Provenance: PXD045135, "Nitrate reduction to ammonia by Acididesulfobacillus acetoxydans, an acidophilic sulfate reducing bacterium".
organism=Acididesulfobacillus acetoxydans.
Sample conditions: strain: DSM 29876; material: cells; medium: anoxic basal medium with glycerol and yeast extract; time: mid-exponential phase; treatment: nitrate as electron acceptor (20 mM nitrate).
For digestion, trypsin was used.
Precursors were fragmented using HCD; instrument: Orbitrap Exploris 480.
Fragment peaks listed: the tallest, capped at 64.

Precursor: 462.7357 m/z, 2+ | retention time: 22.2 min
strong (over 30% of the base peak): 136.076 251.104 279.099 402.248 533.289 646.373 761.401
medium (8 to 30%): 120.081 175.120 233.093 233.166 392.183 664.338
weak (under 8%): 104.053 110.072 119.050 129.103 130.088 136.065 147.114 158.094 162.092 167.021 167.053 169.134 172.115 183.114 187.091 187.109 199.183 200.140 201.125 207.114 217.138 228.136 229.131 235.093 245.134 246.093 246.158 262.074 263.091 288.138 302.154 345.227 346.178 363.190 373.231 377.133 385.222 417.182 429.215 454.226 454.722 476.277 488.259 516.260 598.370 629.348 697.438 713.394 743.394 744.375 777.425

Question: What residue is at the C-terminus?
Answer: Arginine, i.e. R.

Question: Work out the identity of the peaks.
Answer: y1 = 175.12, y2 = 246.16, y3 = 345.23, y4 = 402.25, y5 = 533.29, y6 = 646.37, y7 = 761.40, b2 = 279.10, b3 = 392.18, y1-NH3 = 158.09, y2-NH3 = 229.13, y4-NH3 = 385.22, y5-NH3 = 516.26, y6-NH3 = 629.35, y7-H2O = 743.39, y7-NH3 = 744.38, a2 = 251.10, precursor-NH3++ = 454.23, int(LM-CO) = 217.14, int(GVA) = 228.14, int(LM) = 245.13, int(MGV) = 288.14, int(LMG) = 302.15, int(DLMG) = 417.18, immonium M = 104.05, immonium Y = 136.08

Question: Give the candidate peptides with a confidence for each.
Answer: YDLMGVAR (confident, 99%)

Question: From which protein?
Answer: Adenylyl-sulfate reductase (DEACI_0465, A0A8S0XAH9), residues 84 to 91.

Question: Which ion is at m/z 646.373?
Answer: That's y6 at m/z 646.373, in other words the last 6 residues (LMGVAR), charge 1+.

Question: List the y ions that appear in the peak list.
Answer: y1, y2, y3, y4, y5, y6 and y7.